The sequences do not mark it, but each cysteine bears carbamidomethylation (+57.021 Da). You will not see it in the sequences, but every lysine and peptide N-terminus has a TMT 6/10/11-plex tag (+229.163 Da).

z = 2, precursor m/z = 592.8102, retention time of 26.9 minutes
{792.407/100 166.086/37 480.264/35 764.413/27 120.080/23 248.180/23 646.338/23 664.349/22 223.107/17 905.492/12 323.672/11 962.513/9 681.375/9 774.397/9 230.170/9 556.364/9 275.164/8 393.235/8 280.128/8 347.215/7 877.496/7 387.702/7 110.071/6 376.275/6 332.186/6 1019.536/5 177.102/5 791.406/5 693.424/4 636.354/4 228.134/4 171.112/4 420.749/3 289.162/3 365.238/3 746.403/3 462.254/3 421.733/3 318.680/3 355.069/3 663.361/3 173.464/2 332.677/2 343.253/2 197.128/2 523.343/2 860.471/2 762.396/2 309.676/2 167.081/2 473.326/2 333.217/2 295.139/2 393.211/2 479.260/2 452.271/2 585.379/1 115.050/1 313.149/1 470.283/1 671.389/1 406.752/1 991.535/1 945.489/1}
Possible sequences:
1. YSPSQIGGF - secure
Mods: only the fixed ones; Formula: C52[13C]4H82N11[15N]O16; Share of listed intensity explained: 71%; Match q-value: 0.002; Source protein: Iron-sulfur cluster biogenesis chaperone, mitochondrial (CTHT_0033740, G0S5V3); Organism: Chaetomium thermophilum; Neutral mass: 1183.606 Da; Specificity: one end was not made by the enzyme
Peaks accounted for: 115.050 internal GG; 120.080 imm. F; 166.086 y1; 171.112 internal IG; 223.107 y2; 228.134 internal IGG; 230.170 cleaved tag; 280.128 y3; 295.139 internal PSQ-H2O; 313.149 internal PSQ; 365.238 a1; 393.211 y4; 393.235 b1; 452.271 a2; 462.254 b2-H2O; 480.264 b2; 636.354 a4; 646.338 b4-H2O; 664.349 b4; 764.413 a5; 774.397 b5-H2O; 792.407 b5; 877.496 a6; 905.492 b6; 945.489 b7-NH3; 962.513 b7; 991.535 a8; 1019.536 b8

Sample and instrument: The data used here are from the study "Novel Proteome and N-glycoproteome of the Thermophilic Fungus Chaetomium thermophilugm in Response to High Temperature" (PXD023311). Sampled organism(s): Thermochaetoides thermophila. Digestion: trypsin. Instrument used: Q Exactive Plus. Fragmentation used: HCD.